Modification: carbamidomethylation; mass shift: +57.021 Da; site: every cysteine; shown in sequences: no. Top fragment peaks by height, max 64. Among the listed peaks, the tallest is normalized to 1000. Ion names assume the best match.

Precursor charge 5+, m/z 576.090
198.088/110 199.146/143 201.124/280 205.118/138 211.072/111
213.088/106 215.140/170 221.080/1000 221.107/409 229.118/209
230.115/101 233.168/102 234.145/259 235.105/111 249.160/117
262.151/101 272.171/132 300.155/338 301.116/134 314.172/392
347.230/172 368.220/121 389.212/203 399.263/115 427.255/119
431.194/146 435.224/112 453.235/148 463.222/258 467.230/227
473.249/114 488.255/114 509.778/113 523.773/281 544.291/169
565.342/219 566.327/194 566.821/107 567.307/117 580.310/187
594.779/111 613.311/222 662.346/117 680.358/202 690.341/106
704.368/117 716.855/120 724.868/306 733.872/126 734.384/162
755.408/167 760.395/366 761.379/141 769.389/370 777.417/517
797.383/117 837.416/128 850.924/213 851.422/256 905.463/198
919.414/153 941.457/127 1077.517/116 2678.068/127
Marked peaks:
- y2 +SK, 234.145
- y3 +I, 347.230
- y5 +AF, 565.342
- y6 +D, 680.358
- y7 +P, 777.417
- y7++, 389.212
- y10 +GEN, 1077.517
- b8++, 467.230
- b9++ +L, 523.773
- b10++ +I, 580.310
- b13++ +YGS, 733.872
- b14++ +A, 769.389
- b15++ +Y, 850.924
- y6-H2O, 662.346
- y7-NH3, 760.395
- b13-H2O++, 724.868
- internal-GEN, 301.116
- internal-PDAF, 431.194
- b15++ M+1, 851.422
Call: KSVTENHHLIYGSAYVGENPDAFISK - 45%; KSVTENHHLIYGSAYVGENPDAFLSK - 45%
The sequence fits with Ile and with Leu.
Measured neutral mass: 2875.414 Da

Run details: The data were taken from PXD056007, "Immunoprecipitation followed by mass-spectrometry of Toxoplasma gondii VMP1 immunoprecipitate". The sample is from Toxoplasma gondii RH. Experimental condition: strain: RH TIR1; material: tachyzoites grown in human foreskin fibroblasts; genotype: VMP1 auxin-inducible degron, HA-tagged; treatment: no auxin (IAA); time: 48 h post-infection; extract: anti-HA immunoprecipitate. The proteins had been digested by trypsin. Run on Q Exactive HF, fragmented with HCD.